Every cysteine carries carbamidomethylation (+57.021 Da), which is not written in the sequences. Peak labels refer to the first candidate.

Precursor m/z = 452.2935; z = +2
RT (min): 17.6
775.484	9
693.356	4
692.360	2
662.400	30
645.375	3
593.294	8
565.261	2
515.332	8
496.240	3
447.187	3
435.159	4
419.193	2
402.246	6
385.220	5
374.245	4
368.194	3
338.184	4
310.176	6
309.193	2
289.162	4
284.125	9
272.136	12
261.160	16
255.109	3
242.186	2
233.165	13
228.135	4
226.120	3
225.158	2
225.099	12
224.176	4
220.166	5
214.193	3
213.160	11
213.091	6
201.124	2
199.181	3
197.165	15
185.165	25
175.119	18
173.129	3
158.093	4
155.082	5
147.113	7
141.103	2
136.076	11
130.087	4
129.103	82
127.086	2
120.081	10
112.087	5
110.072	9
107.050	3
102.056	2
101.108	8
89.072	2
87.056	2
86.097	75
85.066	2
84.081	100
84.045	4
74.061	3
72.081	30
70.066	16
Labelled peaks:
175.119 y1
289.162 y2
402.246 y3
515.332 y4
662.400 y5
775.484 y6
242.186 b2
158.093 y1-NH3
272.136 y2-NH3
385.220 y3-NH3
645.375 y5-NH3
224.176 b2-H2O
225.158 b2-NH3
101.108 a1
214.193 a2
374.245 internal-IFI
84.081 imm. K-NH3
86.097 imm. L/I
87.056 imm. N
112.087 imm. R-NH3
120.081 imm. F
Candidate: KIFIINR
Assignment confidence: secure, 99%
Close rivals: none
Modified residues: none | Theoretical neutral mass: 902.5702 Da | Mass error: +2.5 ppm | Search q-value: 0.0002 | Protein's organism: Saccharomyces cerevisiae | Residues whose order the peaks leave open: none

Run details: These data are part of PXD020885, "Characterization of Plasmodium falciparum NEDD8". The sample was obtained from Saccharomyces cerevisiae. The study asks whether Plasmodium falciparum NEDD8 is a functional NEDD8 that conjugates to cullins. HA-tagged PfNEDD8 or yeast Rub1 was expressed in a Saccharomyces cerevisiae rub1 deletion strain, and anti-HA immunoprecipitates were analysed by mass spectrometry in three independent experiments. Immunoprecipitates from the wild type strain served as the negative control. Recorded for this sample: strain: BY4741; material: anti-HA immunoprecipitate of cell lysate; genotype: rub1 deletion expressing HA-tagged P. falciparum NEDD8; treatment: anti-HA immunoprecipitation; medium: YPD; extract: in-gel tryptic digest. For digestion, trypsin was used. Acquisition: HCD on Q Exactive HF.